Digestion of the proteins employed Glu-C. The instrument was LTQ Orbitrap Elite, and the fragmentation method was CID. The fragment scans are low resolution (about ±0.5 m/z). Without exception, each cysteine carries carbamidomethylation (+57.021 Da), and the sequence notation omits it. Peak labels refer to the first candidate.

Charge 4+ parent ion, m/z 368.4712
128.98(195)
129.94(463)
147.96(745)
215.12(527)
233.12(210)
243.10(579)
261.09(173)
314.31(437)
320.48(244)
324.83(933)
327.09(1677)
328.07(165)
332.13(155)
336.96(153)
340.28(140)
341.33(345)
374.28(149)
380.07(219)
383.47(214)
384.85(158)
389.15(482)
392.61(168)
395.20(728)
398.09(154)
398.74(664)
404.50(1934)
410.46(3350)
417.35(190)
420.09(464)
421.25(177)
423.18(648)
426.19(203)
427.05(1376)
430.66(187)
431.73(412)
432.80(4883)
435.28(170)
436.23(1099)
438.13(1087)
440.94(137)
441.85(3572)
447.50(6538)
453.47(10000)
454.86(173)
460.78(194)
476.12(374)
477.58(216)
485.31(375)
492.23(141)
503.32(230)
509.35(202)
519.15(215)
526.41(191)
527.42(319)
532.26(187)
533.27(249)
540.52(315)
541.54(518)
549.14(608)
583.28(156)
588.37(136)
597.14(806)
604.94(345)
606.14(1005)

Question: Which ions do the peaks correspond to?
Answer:
y(1) +E 147.96
y(4) +KNI 503.32
y(10)+++ 410.46
y(11)+++ +E 453.47
b(4) 527.42
b(10)-H2O++ 597.14
a(2) 215.12
b(10)+++ or y(10)-H2O+++ 404.50
b(10)++ or y(10)-H2O++ 606.14

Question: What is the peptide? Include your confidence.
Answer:
1. IEQRLKSIKNIE - 0.99

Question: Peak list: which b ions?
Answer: b4.

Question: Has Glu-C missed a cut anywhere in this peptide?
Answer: The enzyme failed to cut after E2, giving a count of 1.